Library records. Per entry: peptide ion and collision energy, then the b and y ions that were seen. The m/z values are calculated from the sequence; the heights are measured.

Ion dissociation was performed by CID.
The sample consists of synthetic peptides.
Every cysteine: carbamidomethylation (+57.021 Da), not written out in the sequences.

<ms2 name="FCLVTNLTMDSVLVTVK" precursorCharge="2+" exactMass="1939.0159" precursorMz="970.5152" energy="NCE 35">
<m_z>308.106 347.229 421.190 446.297 496.278 520.259 546.802 559.381 603.344 621.307 658.450 660.366 710.889 735.349 745.482 760.424 816.966 848.433 860.509 896.981 949.481 991.549 1080.522 1092.597 1195.549 1205.681 1282.581 1319.724 1381.649 1420.772 1494.733 1519.840 1593.802 1632.924 1694.849 1792.955 1793.918</m_z>
<intensity>6 21 16 24 4 9 2 24 12 8 7 4 6 9 19 17 6 29 46 8 17 50 13 100 10 31 6 43 15 99 15 38 34 17 2 4 6</intensity>
<assignment>"b2+" "y3+" "b3+" "y4+" "y9++" "b4+" "y10++" "y5+" "y11++" "b5+" "y6+" "y12++" "y13++" "b6+" "y7+" "y14++" "y15++" "b7+" "y8+" "y16++" "b8+" "y9+" "b9+" "y10+" "b10+" "y11+" "b11+" "y12+" "b12+" "y13+" "b13+" "y14+" "b14+" "y15+" "b15+" "y16+" "b16+"</assignment>
</ms2>

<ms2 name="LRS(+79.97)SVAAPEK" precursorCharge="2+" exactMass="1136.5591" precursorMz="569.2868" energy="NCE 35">
<m_z>258.145 270.192 276.155 373.208 437.191 444.245 496.234 512.745 515.282 614.351 623.291 694.328 701.383 765.365 862.418 868.381 991.461</m_z>
<intensity>6 9 4 100 6 34 1 5 21 7 11 27 16 85 1 7 16</intensity>
<assignment>"y5++" "b2+" "y2+" "y3+" "b3+" "y4+" "b9++" "y9++" "y5+" "y6+" "b5+" "b6+" "y7+" "b7+" "b8+" "y8+" "b9+"</assignment>
</ms2>

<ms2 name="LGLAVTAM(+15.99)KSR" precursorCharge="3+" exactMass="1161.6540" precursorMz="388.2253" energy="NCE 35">
<m_z>171.113 284.197 304.663 355.234 404.721 440.239 454.302 496.781 525.292</m_z>
<intensity>14 10 2 15 35 63 2 73 100</intensity>
<assignment>"b2+" "b3+" "y5++" "b4+" "y7++" "y8++" "b5+" "y9++" "y10++"</assignment>
</ms2>

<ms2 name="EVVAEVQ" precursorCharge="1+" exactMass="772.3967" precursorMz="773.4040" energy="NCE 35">
<m_z>328.187 375.187 399.224 446.225 528.266 545.293 627.335 644.361</m_z>
<intensity>3 3 6 8 39 9 100 1</intensity>
<assignment>"b3+" "y3+" "b4+" "y4+" "b5+" "y5+" "b6+" "y6+"</assignment>
</ms2>

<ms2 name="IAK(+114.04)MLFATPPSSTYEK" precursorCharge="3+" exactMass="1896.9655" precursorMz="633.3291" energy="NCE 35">
<m_z>185.128 314.153 406.195 409.733 427.266 439.219 445.252 454.722 495.776 505.245 540.266 544.302 558.307 592.828 614.298 627.298 671.391 714.330 730.384 736.361 811.383 811.916 818.459 857.429 876.437 889.496 892.948 908.436 990.544 1009.484</m_z>
<intensity>1 2 2 2 6 2 8 100 34 15 4 4 5 2 7 3 7 2 1 1 22 8 7 3 1 7 2 45 28 4</intensity>
<assignment>"b2+" "y5++" "y7++" "b6++" "b3+" "y3+" "b7++" "y8++" "b8++" "y9++" "y4+" "b9++" "b4+" "b10++" "y11++" "y5+" "b5+" "y6+" "b13++" "y13++" "y7+" "b14++" "b6+" "y14++" "b15++" "b7+" "y15++" "y8+" "b8+" "y9+"</assignment>
</ms2>

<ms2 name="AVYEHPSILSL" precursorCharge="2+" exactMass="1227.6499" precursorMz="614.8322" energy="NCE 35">
<m_z>219.134 332.218 334.176 445.302 463.219 505.769 529.779 532.334 549.285 579.314 600.278 629.387 766.446 784.362 895.488 897.446 1010.531 1058.552 1097.563</m_z>
<intensity>39 12 2 1 4 14 30 1 58 3 24 9 7 3 5 33 100 30 16</intensity>
<assignment>"y2+" "y3+" "b3+" "y4+" "b4+" "b9++" "y9++" "y5+" "b10++" "y10++" "b5+" "y6+" "y7+" "b7+" "y8+" "b8+" "b9+" "y9+" "b10+"</assignment>
</ms2>

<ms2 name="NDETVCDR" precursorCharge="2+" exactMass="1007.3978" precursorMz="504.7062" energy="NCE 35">
<m_z>175.119 230.077 290.146 325.650 359.120 390.171 447.685 450.177 460.167 549.245 559.236 650.293 719.266 779.335 834.293 894.362</m_z>
<intensity>7 50 13 4 44 6 26 98 46 70 17 100 4 76 9 4</intensity>
<assignment>"y1+" "b2+" "y2+" "y5++" "b3+" "y6++" "y7++" "y3+" "b4+" "y4+" "b5+" "y5+" "b6+" "y6+" "b7+" "y7+"</assignment>
</ms2>

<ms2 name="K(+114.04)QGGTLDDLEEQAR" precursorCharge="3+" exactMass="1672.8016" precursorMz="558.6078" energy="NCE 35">
<m_z>175.119 246.156 252.132 316.654 350.193 371.204 373.196 374.215 407.706 428.225 430.709 465.220 485.247 488.223 503.257 521.762 544.765 586.294 623.799 632.300 650.804 652.310 699.378 714.834 716.339 745.384 750.352 814.405 860.411 929.432 975.438 1042.516 1171.559</m_z>
<intensity>6 12 2 5 2 6 8 30 10 2 8 18 4 8 87 85 3 47 2 100 27 7 12 15 4 12 21 9 6 14 5 6 2</intensity>
<assignment>"y1+" "y2+" "y4++" "y5++" "b6++" "b2+" "y6++" "y3+" "b7++" "b3+" "y7++" "b8++" "b4+" "y8++" "y4+" "b9++" "y9++" "b5+" "y11++" "y5+" "b11++" "y12++" "b6+" "b12++" "y13++" "y6+" "b13++" "b7+" "y7+" "b8+" "y8+" "b9+" "b10+"</assignment>
</ms2>

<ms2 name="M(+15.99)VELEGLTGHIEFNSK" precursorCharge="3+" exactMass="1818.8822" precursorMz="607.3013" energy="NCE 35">
<m_z>247.111 348.188 376.154 437.725 466.235 489.238 495.256 516.759 542.261 573.301 598.803 601.812 618.280 624.299 666.333 675.302 722.875 737.383 787.396 788.386 837.396 931.463 1032.511</m_z>
<intensity>7 1 10 2 4 3 3 10 2 3 10 10 3 4 22 1 25 4 100 11 10 2 2</intensity>
<assignment>"b2+" "y3+" "b3+" "y7++" "y8++" "b4+" "y4+" "y9++" "b10++" "y10++" "b11++" "y11++" "b5+" "y5+" "y12++" "b6+" "y13++" "y6+" "y14++" "b7+" "b15++" "y8+" "y9+"</assignment>
</ms2>

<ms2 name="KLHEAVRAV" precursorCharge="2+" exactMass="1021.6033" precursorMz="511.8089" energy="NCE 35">
<m_z>242.186 345.224 379.245 391.219 417.751 444.293 447.761 453.269 515.330 579.325 644.373 678.393 781.432 894.516</m_z>
<intensity>5 4 8 100 9 8 31 11 6 2 30 2 27 9</intensity>
<assignment>"b2+" "y3+" "b3+" "y7++" "b7++" "y4+" "y8++" "b8++" "y5+" "b5+" "y6+" "b6+" "y7+" "y8+"</assignment>
</ms2>

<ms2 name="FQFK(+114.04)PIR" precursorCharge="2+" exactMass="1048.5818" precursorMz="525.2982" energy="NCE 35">
<m_z>175.119 276.134 288.203 381.700 385.256 387.735 423.203 451.764 627.394 665.341 774.462 875.477 902.521</m_z>
<intensity>5 39 4 1 47 20 9 4 25 23 100 7 1</intensity>
<assignment>"y1+" "b2+" "y2+" "b5++" "y3+" "y5++" "b3+" "y6++" "y4+" "b4+" "y5+" "b6+" "y6+"</assignment>
</ms2>